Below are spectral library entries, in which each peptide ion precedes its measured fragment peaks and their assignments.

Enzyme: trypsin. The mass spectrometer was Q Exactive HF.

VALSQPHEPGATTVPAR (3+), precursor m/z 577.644
101.071 7 immonium Q
110.071 10 immonium H
120.080 8
129.102 5
134.993 8
143.117 29 a2+
152.070 5
157.134 5
160.042 10
171.112 28 b2+
174.057 7
175.118 10 y1+
178.052 53
180.065 28
192.068 27
197.091 25
197.128 7
198.076 12
201.122 4
210.025 100
210.544 12
210.568 6
214.118 18
215.101 5
221.083 6
224.040 5
225.122 4
235.118 33
239.094 6
248.040 30
265.067 31
266.049 5
266.160 4
277.067 10
283.077 6
285.008 8
295.076 19
299.061 7
326.181 5 y3-NH3+
332.061 7
340.150 12
343.207 17 y3+
349.088 47
355.069 27
364.159 20 int(PHE)
418.995 4
442.275 6 y4+
543.326 7 y5+
616.820 24 y12++
644.376 6 y6+
672.337 5 y13-NH3++
692.327 7
724.361 4 y14++
725.360 4
746.347 7
756.397 4
763.379 5
780.903 8 y15++
816.425 7 y16++
817.409 4
869.480 72 y9+
998.514 15 y10+
1135.570 4 y11+
1232.630 13 y12+
Assignment confidence: secure

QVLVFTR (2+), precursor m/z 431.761
104.016 17
110.071 6
116.070 4
120.080 44 immonium F
129.102 14
130.086 12
134.993 6
136.075 20
143.117 4
147.112 15
149.044 10
151.041 4
155.117 4
158.092 6 y1-NH3+
167.055 17
168.055 4
169.052 6
173.127 14
175.118 26 y1+
178.052 24
182.128 39
183.112 24
185.164 12
192.068 14
199.180 4
200.138 20 a2+
201.123 5
209.634 8
209.658 5
210.024 13
210.123 14 b2-H2O+
213.159 8
217.081 6
224.040 86
228.133 6 b2+
229.117 4
235.143 9
245.075 7
246.180 6
258.143 5
259.140 6 y2-NH3+
276.163 8 y2+
323.207 5 b3-H2O+
324.192 5 b3-NH3+
341.017 4
343.014 14
344.973 16
358.161 4
359.028 15
360.028 18
361.025 100
389.237 5
406.206 5 y3-NH3+
415.035 6
422.753 16 p-H2O++
423.234 41 y3+
490.250 4
522.302 31 y4+
601.386 6
603.333 8
619.390 5
635.385 55 y5+
663.311 4
717.412 9
Assignment confidence: secure

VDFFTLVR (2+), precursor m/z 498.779
101.005 4
104.016 8
110.071 5
116.053 15
120.080 100 immonium F
129.102 10
130.064 3
136.076 4
143.118 10
147.112 5
158.091 5 y1-NH3+
169.097 17
171.112 10
175.118 24 y1+
176.923 4
183.112 5
185.164 18 int(LV-CO)
187.107 33 a2+
192.022 4
192.068 11
202.035 62
213.159 5 int(LV)
214.029 18
215.102 29 b2+
220.048 5
224.040 67
226.036 58
228.032 5
235.107 6
240.134 7
257.160 8 y2-NH3+
264.986 8
265.994 8
267.149 17
269.991 18
270.180 4
271.987 45
273.985 12
274.187 8 y2+
286.139 28
300.815 8
316.162 4
357.213 9
385.208 11
387.269 8 y3+
399.221 16
455.022 29
470.304 5 y4-H2O+
488.317 62 y4+
635.385 61 y5+
782.452 58 y6+
886.697 4
897.475 54 y7+
Assignment confidence: secure

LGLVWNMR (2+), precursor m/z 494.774
104.016 2
106.032 1
110.071 1
116.052 1
119.040 18
120.081 4
127.086 2
129.102 3
130.049 3
130.065 1
130.086 1
134.992 1
136.075 3
143.117 4 a2+
147.076 4
147.112 2
158.092 2 y1-NH3+
159.091 4 immonium W
159.112 1
166.964 1
171.112 9 b2+
174.057 24
175.118 7 y1+
185.164 8 int(LV-CO)
192.068 2
209.889 5
210.024 2
213.159 2 int(LV)
218.113 1
224.040 21
226.036 2
226.118 2
239.009 100
239.174 3
256.011 1
270.180 2 int(GLV)
272.173 1
284.196 12 b3+
286.152 1 int(VW)
287.983 4
289.132 2 y2-NH3+
301.129 2 int(WN)
306.158 1 y2+
316.094 2
355.269 2
400.198 1 int(VWN)
403.174 3 y3-NH3+
420.200 7 y3+
477.281 3
547.316 1
572.225 2
589.249 3 y4-NH3+
606.279 46 y4+
705.347 30 y5+
818.433 7 y6+
875.453 30 y7+
Assignment confidence: secure

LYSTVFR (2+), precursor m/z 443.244
102.055 3
110.071 5
120.080 16 immonium F
129.102 22
130.086 10
136.075 84 immonium Y
147.112 19
158.092 4 y1-NH3+
159.090 4
171.111 3
173.128 4
175.118 24 y1+
185.164 100
187.144 5
190.096 3
197.127 5
199.179 20
201.122 6
210.967 5
210.992 5
213.159 25
215.137 14
221.084 7
224.039 4
225.121 3
226.117 4
227.174 9
229.117 13
239.094 12
243.132 14
249.159 45 a2+
262.138 13
270.144 7 int(STV-H2O)
272.170 3
277.154 5 b2+
283.141 3
286.138 9
288.155 3 int(STV)
299.061 3
305.160 11 y2-NH3+
319.160 49
322.185 5 y2+
338.206 3
342.201 15
356.218 3
373.219 4
399.224 3
421.254 5 y3+
432.243 49
486.299 8
522.299 8 y4+
545.328 25
557.337 6
609.333 92 y5+
614.356 4
619.314 3
656.359 20
658.385 24
668.370 3
671.418 3
674.369 88
754.381 8 y6-H2O+
772.391 24 y6+
773.435 47
Assignment confidence: secure